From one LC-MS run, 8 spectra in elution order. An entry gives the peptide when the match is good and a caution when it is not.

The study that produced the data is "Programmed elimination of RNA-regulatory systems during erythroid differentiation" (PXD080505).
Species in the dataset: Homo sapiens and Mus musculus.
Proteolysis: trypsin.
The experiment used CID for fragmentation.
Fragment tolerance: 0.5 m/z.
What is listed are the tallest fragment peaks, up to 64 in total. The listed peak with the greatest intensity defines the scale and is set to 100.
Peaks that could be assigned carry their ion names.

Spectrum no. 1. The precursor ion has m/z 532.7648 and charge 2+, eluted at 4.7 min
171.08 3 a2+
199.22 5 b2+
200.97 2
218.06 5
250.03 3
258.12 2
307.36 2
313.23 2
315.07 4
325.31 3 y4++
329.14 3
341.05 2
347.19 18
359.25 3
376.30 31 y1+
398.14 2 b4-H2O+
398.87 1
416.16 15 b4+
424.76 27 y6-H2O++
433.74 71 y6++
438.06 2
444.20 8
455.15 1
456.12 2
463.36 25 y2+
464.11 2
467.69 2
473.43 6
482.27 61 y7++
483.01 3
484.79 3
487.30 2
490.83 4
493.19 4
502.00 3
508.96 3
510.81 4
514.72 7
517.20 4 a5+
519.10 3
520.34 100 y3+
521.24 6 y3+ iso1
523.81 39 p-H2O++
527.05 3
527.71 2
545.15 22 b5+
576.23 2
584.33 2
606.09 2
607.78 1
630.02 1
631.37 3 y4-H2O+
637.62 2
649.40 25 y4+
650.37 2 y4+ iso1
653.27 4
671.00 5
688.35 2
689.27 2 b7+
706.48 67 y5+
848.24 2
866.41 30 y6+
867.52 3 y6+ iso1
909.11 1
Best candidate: TPC(cam)GEGSK(tmt), 99%
Formula: C40[13C]4H74N11[15N]O16S | Protein: Small ribosomal subunit protein uS10 (RPS20, P60866) | Position in protein: 68-75 | Neutral mass: 1063.515 Da

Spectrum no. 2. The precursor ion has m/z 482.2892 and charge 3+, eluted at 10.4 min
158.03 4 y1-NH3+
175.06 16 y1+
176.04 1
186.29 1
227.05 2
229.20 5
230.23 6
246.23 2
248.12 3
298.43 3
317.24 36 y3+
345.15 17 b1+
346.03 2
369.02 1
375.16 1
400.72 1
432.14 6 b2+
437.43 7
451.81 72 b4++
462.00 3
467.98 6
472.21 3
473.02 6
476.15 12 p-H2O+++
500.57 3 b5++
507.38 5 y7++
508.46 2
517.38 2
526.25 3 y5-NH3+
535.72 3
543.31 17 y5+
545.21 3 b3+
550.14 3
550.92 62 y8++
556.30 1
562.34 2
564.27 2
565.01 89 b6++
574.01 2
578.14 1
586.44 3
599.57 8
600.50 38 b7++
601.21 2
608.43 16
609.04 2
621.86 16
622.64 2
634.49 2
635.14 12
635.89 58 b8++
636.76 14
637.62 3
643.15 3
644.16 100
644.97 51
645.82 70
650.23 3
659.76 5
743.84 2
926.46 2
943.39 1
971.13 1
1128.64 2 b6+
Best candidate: (tmt)-N(deam)SLK(tmt)PEAAR, 99%
Formula: C57[13C]8H111N15[15N]2O19 | Protein: Thimet oligopeptidase (Thop1, Q8C1A5) | Position in protein: 132-140 | Neutral mass: 1443.846 Da

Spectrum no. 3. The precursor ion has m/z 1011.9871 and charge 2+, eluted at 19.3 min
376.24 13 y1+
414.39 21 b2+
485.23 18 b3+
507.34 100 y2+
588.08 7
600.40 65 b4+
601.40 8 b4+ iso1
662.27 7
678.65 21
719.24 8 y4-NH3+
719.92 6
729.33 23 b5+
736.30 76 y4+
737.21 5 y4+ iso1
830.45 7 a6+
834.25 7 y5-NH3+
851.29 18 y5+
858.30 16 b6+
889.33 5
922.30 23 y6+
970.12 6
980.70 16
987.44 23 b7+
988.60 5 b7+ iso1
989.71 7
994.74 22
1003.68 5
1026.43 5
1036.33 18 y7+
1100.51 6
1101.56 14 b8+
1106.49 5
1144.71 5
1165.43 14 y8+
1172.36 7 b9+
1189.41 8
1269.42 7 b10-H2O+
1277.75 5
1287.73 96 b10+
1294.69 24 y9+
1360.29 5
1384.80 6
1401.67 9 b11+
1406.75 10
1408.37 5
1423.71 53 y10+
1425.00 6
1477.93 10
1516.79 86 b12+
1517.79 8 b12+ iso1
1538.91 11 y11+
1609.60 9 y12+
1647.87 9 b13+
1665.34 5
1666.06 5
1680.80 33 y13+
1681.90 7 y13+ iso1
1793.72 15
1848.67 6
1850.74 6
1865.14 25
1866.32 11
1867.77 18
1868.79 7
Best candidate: (tmt)-LAADEEENADNN(deam)MK(tmt), 99%
Formula: C77[13C]8H137N19[15N]2O33S | Protein: Transferrin receptor protein 1 (Tfrc, Q62351) | Position in protein: 40-53 | Neutral mass: 2021.960 Da

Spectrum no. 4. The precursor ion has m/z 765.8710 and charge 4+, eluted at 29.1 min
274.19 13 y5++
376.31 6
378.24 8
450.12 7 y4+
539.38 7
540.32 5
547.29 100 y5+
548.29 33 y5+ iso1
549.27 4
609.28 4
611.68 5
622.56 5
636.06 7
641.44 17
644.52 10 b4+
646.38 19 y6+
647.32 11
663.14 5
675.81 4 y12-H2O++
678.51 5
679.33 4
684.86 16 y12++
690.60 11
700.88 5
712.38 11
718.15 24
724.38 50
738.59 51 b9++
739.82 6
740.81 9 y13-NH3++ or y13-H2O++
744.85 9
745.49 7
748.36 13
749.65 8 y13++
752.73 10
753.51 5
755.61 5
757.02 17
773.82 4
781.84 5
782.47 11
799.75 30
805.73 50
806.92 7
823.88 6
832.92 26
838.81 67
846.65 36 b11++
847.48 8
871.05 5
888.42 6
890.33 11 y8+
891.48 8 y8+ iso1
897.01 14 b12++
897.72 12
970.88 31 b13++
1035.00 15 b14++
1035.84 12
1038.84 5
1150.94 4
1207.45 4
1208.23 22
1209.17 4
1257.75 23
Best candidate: (tmt)-LAETEETDK(tmt)SETM(ox)ETEDVPTSSR as its M+1 isotope, 99%
Formula: C119[13C]8H209N29[15N]2O53S | Protein: Transferrin receptor protein 1 (Tfrc, Q62351) | Position in protein: 101-123 | Neutral mass: 3059.455 Da (M+1 peak)

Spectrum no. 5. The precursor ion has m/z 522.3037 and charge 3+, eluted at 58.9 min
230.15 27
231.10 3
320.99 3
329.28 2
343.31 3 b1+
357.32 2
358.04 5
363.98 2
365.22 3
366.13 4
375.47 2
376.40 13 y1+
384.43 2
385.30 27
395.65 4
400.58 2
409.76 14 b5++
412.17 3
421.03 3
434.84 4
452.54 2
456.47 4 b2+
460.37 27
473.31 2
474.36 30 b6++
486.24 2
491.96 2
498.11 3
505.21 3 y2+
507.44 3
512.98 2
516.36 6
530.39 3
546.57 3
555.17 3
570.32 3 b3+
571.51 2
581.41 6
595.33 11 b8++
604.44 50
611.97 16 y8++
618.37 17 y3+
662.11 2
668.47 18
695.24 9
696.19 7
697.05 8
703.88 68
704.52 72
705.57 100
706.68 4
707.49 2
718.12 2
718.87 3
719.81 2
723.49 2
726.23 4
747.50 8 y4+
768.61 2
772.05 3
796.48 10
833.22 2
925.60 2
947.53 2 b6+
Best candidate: (tmt)-ILNPEEIEK(tmt) + a sodium ion in place of a proton (+21.982 Da) (site open), 40%; alternatively another sequence or form, 60%
Neutral mass: 1563.889 Da

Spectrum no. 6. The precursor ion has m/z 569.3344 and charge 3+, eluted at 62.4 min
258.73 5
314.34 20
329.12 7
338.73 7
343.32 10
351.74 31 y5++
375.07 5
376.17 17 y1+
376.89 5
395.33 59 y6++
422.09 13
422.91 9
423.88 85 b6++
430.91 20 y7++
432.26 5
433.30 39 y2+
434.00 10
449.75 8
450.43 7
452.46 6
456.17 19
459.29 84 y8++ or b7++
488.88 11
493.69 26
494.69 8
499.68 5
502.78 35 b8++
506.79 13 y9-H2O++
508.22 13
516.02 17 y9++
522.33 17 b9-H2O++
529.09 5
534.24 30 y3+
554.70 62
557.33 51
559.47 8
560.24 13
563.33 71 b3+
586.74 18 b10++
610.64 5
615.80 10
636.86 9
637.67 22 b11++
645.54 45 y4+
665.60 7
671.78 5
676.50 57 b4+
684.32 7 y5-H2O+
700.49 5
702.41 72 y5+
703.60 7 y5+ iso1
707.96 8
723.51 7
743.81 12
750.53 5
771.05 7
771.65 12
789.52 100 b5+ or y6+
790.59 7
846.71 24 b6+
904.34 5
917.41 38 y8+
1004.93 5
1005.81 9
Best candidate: (tmt)-SVFILGASGE(-h2o)TGK(tmt), 65%; alternatively (tmt)-SVFILGASGET(-h2o)GK(tmt), 20%; alternatively another sequence or form, 15%
These differ only in where the modification sits.
Protein: Protein HTATIP2 (Htatip2, Q9Z2G9) | Position in protein: 20-32 | Neutral mass: 1704.981 Da

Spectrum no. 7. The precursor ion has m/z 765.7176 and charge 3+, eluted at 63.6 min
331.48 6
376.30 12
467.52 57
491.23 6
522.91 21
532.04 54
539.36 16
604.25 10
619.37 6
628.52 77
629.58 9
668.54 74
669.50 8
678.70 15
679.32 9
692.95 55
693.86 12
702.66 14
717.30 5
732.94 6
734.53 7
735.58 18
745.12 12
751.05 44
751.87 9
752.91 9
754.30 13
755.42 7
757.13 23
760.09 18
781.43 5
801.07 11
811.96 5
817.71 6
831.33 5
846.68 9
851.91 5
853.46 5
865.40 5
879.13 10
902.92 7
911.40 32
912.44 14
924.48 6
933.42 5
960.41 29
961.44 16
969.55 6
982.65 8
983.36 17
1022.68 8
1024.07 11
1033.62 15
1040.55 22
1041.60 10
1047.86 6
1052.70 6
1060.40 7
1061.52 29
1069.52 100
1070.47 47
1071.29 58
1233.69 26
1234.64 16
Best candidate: no confident match
Neutral mass: 2294.131 Da

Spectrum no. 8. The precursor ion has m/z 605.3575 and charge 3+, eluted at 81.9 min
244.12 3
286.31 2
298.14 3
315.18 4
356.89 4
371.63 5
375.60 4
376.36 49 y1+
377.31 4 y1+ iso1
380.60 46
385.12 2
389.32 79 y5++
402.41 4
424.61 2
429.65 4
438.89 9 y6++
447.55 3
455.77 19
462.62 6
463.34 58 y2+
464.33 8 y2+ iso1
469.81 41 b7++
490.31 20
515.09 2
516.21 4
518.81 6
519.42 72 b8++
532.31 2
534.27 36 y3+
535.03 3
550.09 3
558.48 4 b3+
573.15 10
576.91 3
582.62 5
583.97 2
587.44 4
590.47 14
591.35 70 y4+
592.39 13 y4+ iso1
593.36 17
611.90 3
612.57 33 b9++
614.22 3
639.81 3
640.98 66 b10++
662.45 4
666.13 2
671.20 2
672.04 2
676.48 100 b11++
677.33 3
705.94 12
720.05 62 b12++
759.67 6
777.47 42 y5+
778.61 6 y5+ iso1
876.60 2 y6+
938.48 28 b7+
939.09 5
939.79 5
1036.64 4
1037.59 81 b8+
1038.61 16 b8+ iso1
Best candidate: (tmt)-SIQLD(-h2o)GLVWGASK(tmt), 80%; alternatively (tmt)-S(-h2o)IQLDGLVWGASK(tmt), 5%; alternatively another sequence or form, 15%
These differ only in where the modification sits.
Neutral mass: 1813.051 Da